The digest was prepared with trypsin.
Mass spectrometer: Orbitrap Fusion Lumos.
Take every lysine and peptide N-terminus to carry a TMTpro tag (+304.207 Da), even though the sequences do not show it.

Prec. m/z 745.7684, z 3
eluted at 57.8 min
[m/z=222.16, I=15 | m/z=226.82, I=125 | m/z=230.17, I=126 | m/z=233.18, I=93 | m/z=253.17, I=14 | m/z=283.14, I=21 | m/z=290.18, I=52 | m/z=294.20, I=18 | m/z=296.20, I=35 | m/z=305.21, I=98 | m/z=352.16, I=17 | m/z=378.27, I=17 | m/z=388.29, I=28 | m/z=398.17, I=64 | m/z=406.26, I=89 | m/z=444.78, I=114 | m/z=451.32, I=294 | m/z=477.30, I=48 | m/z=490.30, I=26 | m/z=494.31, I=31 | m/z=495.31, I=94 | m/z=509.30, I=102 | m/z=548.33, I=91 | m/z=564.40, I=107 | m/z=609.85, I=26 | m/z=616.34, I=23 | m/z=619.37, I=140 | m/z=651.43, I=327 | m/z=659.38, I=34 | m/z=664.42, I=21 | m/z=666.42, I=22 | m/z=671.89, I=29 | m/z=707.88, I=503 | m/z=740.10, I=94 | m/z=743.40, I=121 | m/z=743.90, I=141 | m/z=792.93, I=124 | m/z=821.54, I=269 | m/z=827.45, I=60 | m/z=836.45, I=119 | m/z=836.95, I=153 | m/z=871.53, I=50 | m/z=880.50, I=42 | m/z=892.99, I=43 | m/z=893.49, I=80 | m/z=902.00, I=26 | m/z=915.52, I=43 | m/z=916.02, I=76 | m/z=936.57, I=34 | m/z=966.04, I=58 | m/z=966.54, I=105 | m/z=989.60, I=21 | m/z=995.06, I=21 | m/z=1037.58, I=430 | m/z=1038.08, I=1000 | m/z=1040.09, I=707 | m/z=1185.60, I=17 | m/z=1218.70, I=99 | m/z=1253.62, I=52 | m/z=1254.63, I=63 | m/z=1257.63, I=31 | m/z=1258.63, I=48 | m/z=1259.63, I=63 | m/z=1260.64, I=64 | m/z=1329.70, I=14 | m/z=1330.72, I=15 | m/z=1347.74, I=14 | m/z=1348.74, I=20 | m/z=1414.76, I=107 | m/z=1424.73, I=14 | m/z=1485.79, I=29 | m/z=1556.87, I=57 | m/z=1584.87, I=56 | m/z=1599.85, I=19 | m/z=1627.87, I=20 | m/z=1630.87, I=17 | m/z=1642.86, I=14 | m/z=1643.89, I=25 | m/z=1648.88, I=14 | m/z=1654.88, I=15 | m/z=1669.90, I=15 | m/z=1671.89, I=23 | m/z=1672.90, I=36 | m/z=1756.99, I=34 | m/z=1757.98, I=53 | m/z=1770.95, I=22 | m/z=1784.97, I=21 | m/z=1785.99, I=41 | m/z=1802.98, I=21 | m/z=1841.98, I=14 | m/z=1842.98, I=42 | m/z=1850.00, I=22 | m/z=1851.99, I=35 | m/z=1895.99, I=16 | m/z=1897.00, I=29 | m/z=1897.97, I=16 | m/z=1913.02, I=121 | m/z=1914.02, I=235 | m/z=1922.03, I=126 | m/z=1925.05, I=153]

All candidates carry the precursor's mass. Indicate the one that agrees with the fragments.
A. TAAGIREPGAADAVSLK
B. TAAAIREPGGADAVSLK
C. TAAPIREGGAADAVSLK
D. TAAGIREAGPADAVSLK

Choice B (TAAAIREPGGADAVSLK).

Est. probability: 0.99
Identified fragments: 707.88: b12++, 651.43: y3, 451.32: y1, 821.54: y5, 836.95: b15++ isotope, 743.90: b13++ isotope, 619.37: b4, 792.93: b14++, 743.40: b13++, 836.45: b15++, 444.78: b6++, 564.40: y2, 1414.76: b12, 509.30: b7++, 1218.70: y10, 305.21: cleaved tag, 740.10: precursor-NH3+++, 548.33: b3, 406.26: b1, 893.49: b16++ isotope, 916.02: y16++ isotope, 398.17: internal PGGAD, 827.45: b15-H2O++, 1556.87: a14, 1584.87: b14, 1757.98: a16 isotope, 871.53: b6-NH3, 477.30: b2, 915.52: y16++, 892.99: b16++, 1785.99: b16 isotope, 1672.90: b15 isotope, 1756.99: a16, 936.57: y6, 1485.79: b13, 609.85: y10++, 1671.89: b15, 1784.97: b16, 283.14: internal PGGA, 1348.74: y11 isotope, 378.27: a1, 1330.72: y11-NH3, 1654.88: b15-NH3, 1347.74: y11